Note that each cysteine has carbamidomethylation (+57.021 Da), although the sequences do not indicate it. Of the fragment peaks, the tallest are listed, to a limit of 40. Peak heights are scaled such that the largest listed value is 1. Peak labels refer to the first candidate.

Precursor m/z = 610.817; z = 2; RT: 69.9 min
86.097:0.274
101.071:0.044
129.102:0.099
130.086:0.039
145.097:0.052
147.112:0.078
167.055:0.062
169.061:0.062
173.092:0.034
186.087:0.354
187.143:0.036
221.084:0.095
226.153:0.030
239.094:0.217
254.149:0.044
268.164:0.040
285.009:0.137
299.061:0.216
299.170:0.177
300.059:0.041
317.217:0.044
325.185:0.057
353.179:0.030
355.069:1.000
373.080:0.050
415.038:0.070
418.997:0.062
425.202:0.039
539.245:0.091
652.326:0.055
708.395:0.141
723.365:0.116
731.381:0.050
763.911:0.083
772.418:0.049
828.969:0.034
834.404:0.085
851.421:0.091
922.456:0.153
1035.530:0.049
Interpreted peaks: 147.11: y1 +K; 425.20: y3 +YD; 539.25: y4 +N; 652.33: y5 +L; 723.37: y6 +A; 851.42: y7 +Q; 922.46: y8 +A; 186.09: b2 +AN; 299.17: b3 +L; 129.10: y1-H2O; 130.09: y1-NH3; 834.40: y7-NH3; 169.06: b2-NH3; 353.18: b4-NH3; 86.10: imm(L/I); 101.07: imm(Q)
Match: ANLAQALNYDK (confidence 99%)
Mods: none; Chemical formula: C53H85N15O18; Intensity explained: 40%; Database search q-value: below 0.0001; Protein match: Component of the piezosome (Stressosome) (BATR1942_04320, A0ABM5LVA5); Residues: 267-277; Organism: Bacillus atrophaeus; Observed mass: 1219.619 Da; Residues whose order the peaks leave open: A1-N2, Y9-D10

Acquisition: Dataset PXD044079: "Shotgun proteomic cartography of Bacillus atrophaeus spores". Species: Bacillus atrophaeus ATCC 9372. Sample details: strain: ATCC 9372; material: spores; extract: SDS-PAGE single band, trypsin digest. Proteins were cut into peptides with trypsin. The instrument used was Q Exactive HF.